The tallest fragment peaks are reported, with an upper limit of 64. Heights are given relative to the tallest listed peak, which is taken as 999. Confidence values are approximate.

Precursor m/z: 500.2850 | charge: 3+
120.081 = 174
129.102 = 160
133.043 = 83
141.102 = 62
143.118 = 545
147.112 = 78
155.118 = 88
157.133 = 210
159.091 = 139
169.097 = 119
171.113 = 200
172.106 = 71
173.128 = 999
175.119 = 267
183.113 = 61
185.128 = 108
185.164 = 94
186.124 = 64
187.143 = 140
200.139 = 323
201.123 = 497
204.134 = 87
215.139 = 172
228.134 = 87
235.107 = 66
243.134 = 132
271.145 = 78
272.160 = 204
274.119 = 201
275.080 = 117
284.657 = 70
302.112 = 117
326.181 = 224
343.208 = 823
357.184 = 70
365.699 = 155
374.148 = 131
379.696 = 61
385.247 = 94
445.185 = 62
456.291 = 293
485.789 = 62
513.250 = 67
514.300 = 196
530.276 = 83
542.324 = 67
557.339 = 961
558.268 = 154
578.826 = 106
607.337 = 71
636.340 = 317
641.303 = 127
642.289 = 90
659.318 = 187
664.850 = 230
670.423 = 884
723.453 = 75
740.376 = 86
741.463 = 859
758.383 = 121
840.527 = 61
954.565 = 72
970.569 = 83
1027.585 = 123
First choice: TVAIC[+57.0215]NVALTIPAR
Conf.: firm, 99%
Modifications: carbamidomethylation on C5 | Formula: C65H115N19O19S | Calculated monoisotopic mass: 1497.8337 Da | Error: -0.4 ppm | Intensity explained: 70% | Bonds covered: 11 of 13 | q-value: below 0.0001 | Measured neutral mass: 1497.833 Da | Order taken from the database: T1-V2, P12-A13
Assigned peaks:
120.081 = 174 unassigned
129.102 = 160 unassigned
133.043 = 83 imm. C(cam)
141.102 = 62 internal-PA-CO
143.118 = 545 internal-VA-CO
147.112 = 78 unassigned
155.118 = 88 unassigned
157.133 = 210 internal-AI-CO
159.091 = 139 unassigned
169.097 = 119 internal-PA
171.113 = 200 internal-VA
172.106 = 71 y(3) 2+
173.128 = 999 a(2)
175.119 = 267 y(1)
183.113 = 61 b(2)-H2O
185.128 = 108 internal-AI
185.164 = 94 unassigned
186.124 = 64 unassigned
187.143 = 140 internal-LT-CO
200.139 = 323 unassigned
201.123 = 497 b(2)
204.134 = 87 unassigned
215.139 = 172 internal-LT
228.134 = 87 unassigned
235.107 = 66 unassigned
243.134 = 132 unassigned
271.145 = 78 unassigned
272.160 = 204 b(3)
274.119 = 201 unassigned
275.080 = 117 internal-C[+57.0215]N
284.657 = 70 unassigned
302.112 = 117 unassigned
326.181 = 224 y(3)-NH3
343.208 = 823 y(3)
357.184 = 70 unassigned
365.699 = 155 unassigned
374.148 = 131 internal-C[+57.0215]NV
379.696 = 61 unassigned
385.247 = 94 b(4)
445.185 = 62 internal-C[+57.0215]NVA
456.291 = 293 y(4)
485.789 = 62 unassigned
513.250 = 67 unassigned
514.300 = 196 unassigned
530.276 = 83 unassigned
542.324 = 67 unassigned
557.339 = 961 y(5)
558.268 = 154 unassigned
578.826 = 106 unassigned
607.337 = 71 unassigned
636.340 = 317 unassigned
641.303 = 127 b(6)-H2O
642.289 = 90 b(6)-NH3
659.318 = 187 b(6)
664.850 = 230 unassigned
670.423 = 884 y(6)
723.453 = 75 y(7)-H2O
740.376 = 86 b(7)-H2O
741.463 = 859 y(7)
758.383 = 121 b(7)
840.527 = 61 y(8)
954.565 = 72 y(9)
970.569 = 83 unassigned
1027.585 = 123 unassigned

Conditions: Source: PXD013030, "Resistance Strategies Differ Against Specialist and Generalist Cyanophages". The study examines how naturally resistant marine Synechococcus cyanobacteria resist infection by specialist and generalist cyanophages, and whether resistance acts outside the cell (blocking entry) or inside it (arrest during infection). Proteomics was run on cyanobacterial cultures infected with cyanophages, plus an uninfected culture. Sample details: organism: Synechococcus; treatment: cyanophage infection. Proteins were proteolysed with trypsin. Data were collected with HCD fragmentation on Q Exactive.